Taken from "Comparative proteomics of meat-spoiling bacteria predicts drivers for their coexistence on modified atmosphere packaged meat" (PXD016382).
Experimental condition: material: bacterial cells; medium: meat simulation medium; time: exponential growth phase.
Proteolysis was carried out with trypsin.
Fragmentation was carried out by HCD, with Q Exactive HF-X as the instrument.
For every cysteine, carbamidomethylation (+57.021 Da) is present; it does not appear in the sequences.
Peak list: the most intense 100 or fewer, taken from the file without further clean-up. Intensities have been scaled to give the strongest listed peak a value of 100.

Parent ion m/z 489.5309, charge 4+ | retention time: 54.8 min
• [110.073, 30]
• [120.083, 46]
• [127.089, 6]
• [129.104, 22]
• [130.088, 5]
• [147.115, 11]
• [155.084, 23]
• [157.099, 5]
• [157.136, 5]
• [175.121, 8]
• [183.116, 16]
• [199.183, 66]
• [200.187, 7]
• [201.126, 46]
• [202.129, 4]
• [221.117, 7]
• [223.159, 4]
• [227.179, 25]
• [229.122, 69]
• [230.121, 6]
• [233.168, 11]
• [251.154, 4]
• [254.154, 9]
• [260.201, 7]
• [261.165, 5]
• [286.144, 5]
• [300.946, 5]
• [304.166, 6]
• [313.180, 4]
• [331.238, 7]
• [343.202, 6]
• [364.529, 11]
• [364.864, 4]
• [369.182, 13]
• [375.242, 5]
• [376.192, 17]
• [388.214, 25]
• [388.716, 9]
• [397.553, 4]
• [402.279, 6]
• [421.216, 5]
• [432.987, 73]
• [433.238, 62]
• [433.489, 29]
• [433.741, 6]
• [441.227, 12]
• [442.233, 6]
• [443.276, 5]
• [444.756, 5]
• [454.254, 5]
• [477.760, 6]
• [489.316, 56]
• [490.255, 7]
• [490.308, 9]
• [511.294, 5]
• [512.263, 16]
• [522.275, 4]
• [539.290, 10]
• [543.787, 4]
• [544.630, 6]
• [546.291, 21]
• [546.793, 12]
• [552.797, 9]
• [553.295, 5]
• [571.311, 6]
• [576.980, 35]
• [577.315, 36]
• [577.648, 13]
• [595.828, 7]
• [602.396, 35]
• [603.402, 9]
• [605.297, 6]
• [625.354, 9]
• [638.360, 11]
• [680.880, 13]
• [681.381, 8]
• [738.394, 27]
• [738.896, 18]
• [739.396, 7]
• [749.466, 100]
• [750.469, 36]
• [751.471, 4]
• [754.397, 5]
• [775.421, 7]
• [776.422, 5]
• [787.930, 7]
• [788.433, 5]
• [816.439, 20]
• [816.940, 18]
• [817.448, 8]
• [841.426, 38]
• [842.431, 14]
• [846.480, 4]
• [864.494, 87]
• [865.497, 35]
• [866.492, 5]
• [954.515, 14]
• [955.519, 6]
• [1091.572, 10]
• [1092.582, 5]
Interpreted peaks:
  175.121 y_1 +R
  304.166 y_2 +E
  441.227 y_3 +H
  221.117 y_3++
  512.263 y_4 +A
  625.354 y_5 +I
  313.180 y_5++
  754.397 y_6 +E
  841.426 y_7 +S
  421.216 y_7++
  954.515 y_8 +I
  477.760 y_8++
  1091.572 y_9 +H
  546.291 y_9++
  364.529 y_9+++
  595.828 y_10++ +V
  397.553 y_10+++
  680.880 y_12++ +GL
  454.254 y_12+++
  738.394 y_13++ +D
  787.930 y_14++ +V
  816.439 y_15++ +G
  544.630 y_15+++
  576.980 y_16+++ +P
  432.987 y_16++++
  227.179 b_2 +IL
  199.183 a_2
  254.154 int PGV
  286.144 int DGL
  369.182 int PGVD
  539.290 int PGVDGL
  110.073 immonium H
  200.187 a_2 13C
  364.864 y_9+++ 13C
  433.238 y_16++++ 13C
  433.489 y_16++++ 13C2
  433.741 y_16++++ 13C3
  442.233 y_3 13C
  546.793 y_9++ 13C
  577.315 y_16+++ 13C
  577.648 y_16+++ 13C2
  681.381 y_12++ 13C
  738.896 y_13++ 13C
  739.396 y_13++ 13C2
  788.433 y_14++ 13C
  816.940 y_15++ 13C
  817.448 y_15++ 13C2
  842.431 y_7 13C
  955.519 y_8 13C
  1092.582 y_9 13C
Interpretation: ILPGVDGLVHISEIAHER (99%)
Mods: none
Theoretical neutral mass: 1954.0636 Da
Mass error: +15.8 ppm
Protein: 30S ribosomal protein S1 (rpfA, A0A1D2LUN4)
Organism: Brochothrix thermosphacta
Measured neutral mass: 1954.094 Da
Cleavage: one end was not made by the enzyme
Residues whose order the peaks leave open: G7-L8